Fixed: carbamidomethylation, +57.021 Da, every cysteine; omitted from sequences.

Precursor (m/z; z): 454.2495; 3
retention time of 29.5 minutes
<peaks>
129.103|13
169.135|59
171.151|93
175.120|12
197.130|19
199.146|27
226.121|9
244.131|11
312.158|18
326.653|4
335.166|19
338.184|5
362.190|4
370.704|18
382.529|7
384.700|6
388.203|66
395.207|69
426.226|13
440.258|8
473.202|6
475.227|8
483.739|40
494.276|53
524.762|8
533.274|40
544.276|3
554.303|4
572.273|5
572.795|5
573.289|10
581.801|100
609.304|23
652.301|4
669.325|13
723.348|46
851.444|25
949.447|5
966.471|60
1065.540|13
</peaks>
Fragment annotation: 169.135 is internal-VP-CO, 171.151 is a2, 175.120 is y1, 197.130 is internal-VP, 199.146 is b2, 244.131 is internal-DK, 312.158 is internal-PVD, 338.184 is y2, 388.203 is y10+++, 395.207 is y3, 426.226 is y7++, 473.202 is internal-DKND, 475.227 is y8-NH3++, 483.739 is y8++, 494.276 is y4, 524.762 is y9-NH3++, 533.274 is y9++, 572.795 is y10-H2O++, 573.289 is y10-NH3++, 581.801 is y10++, 609.304 is y5, 669.325 is internal-PVDKND, 723.348 is y6, 851.444 is y7, 949.447 is y8-NH3, 966.471 is y8, 1065.540 is y9
Candidate sequences:
#1 VVPVDKNDVGYR: 0.99
Modifications: none
Calculated monoisotopic mass: 1359.7147 Da
Precursor error: +8.8 ppm
Intensity explained: 89%
Organism: Homo sapiens
Order not shown by the fragments: none

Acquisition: Sample from Homo sapiens. Fragmentation was done with HCD.